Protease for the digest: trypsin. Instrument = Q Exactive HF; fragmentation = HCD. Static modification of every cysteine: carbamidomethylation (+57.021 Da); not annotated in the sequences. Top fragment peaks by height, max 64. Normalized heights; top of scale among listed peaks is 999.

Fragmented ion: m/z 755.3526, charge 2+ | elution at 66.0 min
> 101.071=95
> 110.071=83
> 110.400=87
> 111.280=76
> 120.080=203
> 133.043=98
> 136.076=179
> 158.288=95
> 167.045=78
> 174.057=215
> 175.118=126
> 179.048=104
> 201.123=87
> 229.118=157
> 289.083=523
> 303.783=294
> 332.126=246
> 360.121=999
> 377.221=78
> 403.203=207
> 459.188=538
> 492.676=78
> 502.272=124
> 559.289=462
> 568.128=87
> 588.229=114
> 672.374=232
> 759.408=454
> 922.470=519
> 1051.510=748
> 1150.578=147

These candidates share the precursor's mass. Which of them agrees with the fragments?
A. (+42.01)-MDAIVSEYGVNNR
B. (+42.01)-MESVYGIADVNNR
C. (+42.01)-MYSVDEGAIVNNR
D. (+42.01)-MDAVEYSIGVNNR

It's D: (+42.01)-MDAVEYSIGVNNR. Ion matches (b and y): 8 for A, 4 for B, 4 for C and 14 for D.

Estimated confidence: 99%
Labelled peaks:
m/z 136.076: imm. Y
m/z 174.057: b1
m/z 175.118: y1
m/z 201.123: internal-SI
m/z 229.118: internal-VE
m/z 289.083: b2
m/z 332.126: a3
m/z 360.121: b3
m/z 403.203: y3
m/z 459.188: b4
m/z 502.272: y4
m/z 559.289: y5
m/z 588.229: b5
m/z 672.374: y6
m/z 759.408: y7
m/z 922.470: y8
m/z 1051.510: y9
m/z 1150.578: y10